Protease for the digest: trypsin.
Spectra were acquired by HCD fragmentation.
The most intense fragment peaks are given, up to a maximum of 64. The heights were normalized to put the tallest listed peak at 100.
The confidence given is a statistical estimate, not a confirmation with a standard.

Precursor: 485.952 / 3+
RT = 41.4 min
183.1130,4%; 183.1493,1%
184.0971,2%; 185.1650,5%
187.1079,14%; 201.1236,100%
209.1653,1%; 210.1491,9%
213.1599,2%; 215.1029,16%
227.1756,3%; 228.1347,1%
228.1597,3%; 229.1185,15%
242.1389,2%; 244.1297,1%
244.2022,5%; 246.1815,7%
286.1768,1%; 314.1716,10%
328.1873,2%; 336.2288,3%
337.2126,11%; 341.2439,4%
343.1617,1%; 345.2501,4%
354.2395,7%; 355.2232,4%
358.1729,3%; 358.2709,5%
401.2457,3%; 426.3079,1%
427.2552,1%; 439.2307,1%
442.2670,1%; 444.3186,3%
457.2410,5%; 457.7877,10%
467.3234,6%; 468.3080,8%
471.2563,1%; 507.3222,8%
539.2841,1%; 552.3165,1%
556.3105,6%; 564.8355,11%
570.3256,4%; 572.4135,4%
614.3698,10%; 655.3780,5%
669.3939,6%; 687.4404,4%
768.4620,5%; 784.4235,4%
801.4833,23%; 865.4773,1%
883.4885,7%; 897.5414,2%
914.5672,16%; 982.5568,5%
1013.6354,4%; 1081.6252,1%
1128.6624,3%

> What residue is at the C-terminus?
Lysine, symbol K.

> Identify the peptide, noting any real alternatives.
1. DIVDVINDKVVVK, very high

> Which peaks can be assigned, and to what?
246.1815 y2+, 345.2501 y3+, 444.3186 y4+, 572.4135 y5+, 687.4404 y6+, 801.4833 y7+, 401.2457 y7++, 914.5672 y8+, 457.7877 y8++, 1013.6354 y9+, 507.3222 y9++, 1128.6624 y10+, 564.8355 y10++, 614.3698 y11++, 229.1185 b2+, 328.1873 b3+, 426.3079 y4-H2O+, 897.5414 y8-NH3+, 201.1236 a2+, 185.1650 internal IV-CO, 187.1079 internal VD-CO, 213.1599 internal IV, 215.1029 internal VD, 228.1347 internal IN, 244.1297 internal DK, 314.1716 internal VDV, 343.1617 internal IND, 358.1729 internal NDK, 427.2552 internal IVDV, 442.2670 internal DKVV, 457.2410 internal NDKV, 471.2563 internal INDK

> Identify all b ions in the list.
b2 and b3.

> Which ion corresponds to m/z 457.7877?
That peak, m/z 457.7877, is y8++: the last 8 residues (INDKVVVK), charge 2+.

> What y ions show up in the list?
y2, y3, y4, y5, y6, y7, y8, y9, y10 and y11.

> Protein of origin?
DNA-directed RNA polymerase subunit beta' (rpoC, Q8KG14), residues 902 to 914.